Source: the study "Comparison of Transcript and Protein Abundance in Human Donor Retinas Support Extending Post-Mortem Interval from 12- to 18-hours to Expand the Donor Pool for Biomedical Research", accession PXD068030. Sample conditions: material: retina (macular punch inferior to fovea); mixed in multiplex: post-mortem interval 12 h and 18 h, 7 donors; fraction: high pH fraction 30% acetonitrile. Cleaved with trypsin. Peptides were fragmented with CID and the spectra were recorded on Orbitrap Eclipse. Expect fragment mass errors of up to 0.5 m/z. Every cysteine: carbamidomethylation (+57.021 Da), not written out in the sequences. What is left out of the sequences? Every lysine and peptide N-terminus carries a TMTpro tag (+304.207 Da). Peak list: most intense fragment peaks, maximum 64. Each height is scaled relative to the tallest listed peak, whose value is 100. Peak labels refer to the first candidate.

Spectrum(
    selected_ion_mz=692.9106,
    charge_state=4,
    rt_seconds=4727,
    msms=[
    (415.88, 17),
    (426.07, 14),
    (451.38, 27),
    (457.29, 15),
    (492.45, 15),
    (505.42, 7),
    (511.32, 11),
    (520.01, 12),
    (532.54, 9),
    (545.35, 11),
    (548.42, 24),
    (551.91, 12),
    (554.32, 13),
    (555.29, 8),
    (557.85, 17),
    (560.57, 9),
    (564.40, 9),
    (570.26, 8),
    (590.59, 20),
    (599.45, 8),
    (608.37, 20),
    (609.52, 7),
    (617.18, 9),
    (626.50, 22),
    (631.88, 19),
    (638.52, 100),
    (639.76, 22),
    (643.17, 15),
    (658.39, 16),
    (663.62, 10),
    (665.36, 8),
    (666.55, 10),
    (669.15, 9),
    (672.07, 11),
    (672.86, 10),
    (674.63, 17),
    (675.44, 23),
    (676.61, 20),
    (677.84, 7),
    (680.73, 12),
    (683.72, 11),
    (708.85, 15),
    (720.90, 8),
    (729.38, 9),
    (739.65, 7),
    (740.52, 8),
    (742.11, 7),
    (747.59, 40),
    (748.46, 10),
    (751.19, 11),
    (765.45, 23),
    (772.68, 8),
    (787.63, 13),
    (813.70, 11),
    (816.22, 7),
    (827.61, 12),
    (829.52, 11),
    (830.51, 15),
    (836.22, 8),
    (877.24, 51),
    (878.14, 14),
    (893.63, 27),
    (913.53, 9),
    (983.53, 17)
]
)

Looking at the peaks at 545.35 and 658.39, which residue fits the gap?
Peak-to-peak difference 113.04; matches leucine or isoleucine (L/I), residue mass 113.08.

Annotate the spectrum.
545.35 [y4]; 658.39 [y5]; 983.53 [y8]; 747.59 [y13++]; 505.42 [b2]; 638.52 [b6++]; 751.19 [b8++]; 836.22 [b10++]; 893.63 [b11++]

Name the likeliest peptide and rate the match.
ISPIQKPQGLDPVEILQER - 99%

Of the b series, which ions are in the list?
b2, b6, b8, b10 and b11.